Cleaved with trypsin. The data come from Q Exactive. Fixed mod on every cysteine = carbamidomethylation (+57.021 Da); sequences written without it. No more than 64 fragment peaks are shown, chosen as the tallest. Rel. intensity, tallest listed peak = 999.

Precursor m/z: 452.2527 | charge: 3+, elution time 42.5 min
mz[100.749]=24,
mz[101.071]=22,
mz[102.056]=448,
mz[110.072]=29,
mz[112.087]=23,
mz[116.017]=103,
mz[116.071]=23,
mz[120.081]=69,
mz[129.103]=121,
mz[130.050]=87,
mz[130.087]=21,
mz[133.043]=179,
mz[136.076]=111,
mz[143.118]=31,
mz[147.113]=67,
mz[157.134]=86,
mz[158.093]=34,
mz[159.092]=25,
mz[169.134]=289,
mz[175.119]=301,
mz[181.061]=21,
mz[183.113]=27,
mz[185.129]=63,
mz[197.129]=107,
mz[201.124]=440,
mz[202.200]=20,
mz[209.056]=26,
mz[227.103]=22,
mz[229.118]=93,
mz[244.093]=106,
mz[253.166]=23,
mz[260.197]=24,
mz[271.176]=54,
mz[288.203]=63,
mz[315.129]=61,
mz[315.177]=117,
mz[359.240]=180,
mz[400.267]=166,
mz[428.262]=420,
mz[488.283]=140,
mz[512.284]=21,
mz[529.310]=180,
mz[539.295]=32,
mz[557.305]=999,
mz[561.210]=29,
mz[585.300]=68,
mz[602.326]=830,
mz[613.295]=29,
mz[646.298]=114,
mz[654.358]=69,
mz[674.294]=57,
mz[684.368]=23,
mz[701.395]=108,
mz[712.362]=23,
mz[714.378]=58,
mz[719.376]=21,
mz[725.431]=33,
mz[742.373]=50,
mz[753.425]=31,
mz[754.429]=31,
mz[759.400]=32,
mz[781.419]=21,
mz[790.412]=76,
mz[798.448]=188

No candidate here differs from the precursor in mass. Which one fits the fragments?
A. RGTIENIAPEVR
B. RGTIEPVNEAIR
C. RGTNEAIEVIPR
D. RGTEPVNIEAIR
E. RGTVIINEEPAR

B fits best. The matched b and y ions number 6 for A, 13 for B, 4 for C, 6 for D and 3 for E.

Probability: 0.99
Matched peaks: b5+ (557.305), y5+ (602.326), Imm-E (102.056), b4+ (428.262), y1+ (175.119), internal PV-CO (169.134), y7+ (798.448), a5+ (529.310), y3+ (359.240), a4+ (400.267), y4+ (488.283), b3+ (315.177), y6+ (701.395), internal PV (197.129), internal NE (244.093), internal AI-CO (157.134), b6+ (654.358), y5-NH3+ (585.300), internal AI (185.129), y2+ (288.203), internal NEA (315.129), y2-NH3+ (271.176), b3++ (158.093), a7+ (725.431), b5-H2O+ (539.295), b7+ (753.425), y6-NH3+ (684.368), Imm-R-NH3 (112.087), internal EP (227.103), y7-NH3+ (781.419)